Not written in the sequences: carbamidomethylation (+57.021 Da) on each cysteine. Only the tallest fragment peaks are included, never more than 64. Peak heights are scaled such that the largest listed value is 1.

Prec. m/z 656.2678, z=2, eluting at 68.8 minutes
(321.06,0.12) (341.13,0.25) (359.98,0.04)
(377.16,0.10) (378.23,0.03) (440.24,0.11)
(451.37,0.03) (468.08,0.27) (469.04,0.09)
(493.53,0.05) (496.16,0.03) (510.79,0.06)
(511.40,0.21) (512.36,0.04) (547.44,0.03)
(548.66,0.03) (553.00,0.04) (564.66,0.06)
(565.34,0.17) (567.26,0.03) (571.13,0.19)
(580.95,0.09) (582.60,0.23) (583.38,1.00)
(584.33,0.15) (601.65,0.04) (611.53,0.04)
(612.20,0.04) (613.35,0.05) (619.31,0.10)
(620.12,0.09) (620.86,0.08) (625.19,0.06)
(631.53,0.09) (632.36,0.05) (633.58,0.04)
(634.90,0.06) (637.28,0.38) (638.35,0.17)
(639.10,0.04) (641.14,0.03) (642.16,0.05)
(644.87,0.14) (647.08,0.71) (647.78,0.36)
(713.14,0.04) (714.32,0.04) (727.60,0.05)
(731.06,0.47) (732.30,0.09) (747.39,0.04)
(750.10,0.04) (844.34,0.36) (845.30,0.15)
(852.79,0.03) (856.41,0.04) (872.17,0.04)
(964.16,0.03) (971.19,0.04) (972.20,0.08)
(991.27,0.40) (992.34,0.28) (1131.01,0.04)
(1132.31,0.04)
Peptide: CCFLCMVCR(+6)
Match confidence: 99%
Elemental formula: C45[13C]6H84N16O14S5
Calculated mass: 1310.5158 Da
Precursor error: +4.0 ppm
Cleavages seen: 6 of 8
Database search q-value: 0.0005
Protein's organism: Mus musculus
Interpreted peaks:
321.06  b2
341.13  y2
440.24  y3
468.08  b3
469.04  b3 M+1
496.16  y7^2
571.13  y4
580.95  b4
647.08  prec-H2O^2
731.06  y5
844.34  y6
845.30  y6 M+1
872.17  b6
971.19  b7
991.27  y7
992.34  y7 M+1

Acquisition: The origin of the sample is Mus musculus. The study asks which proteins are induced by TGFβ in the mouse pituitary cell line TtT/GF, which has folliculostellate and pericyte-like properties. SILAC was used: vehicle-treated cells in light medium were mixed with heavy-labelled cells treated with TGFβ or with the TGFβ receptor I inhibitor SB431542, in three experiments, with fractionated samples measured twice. Recorded for this sample: strain: TtT/GF; material: cultured cells; silac mix: vehicle (light) and TGFβ (heavy); fraction: fraction 19. The proteins underwent trypsin digestion. Data acquired on LTQ Orbitrap. Fragment masses are of low resolution, good to about 0.5 m/z.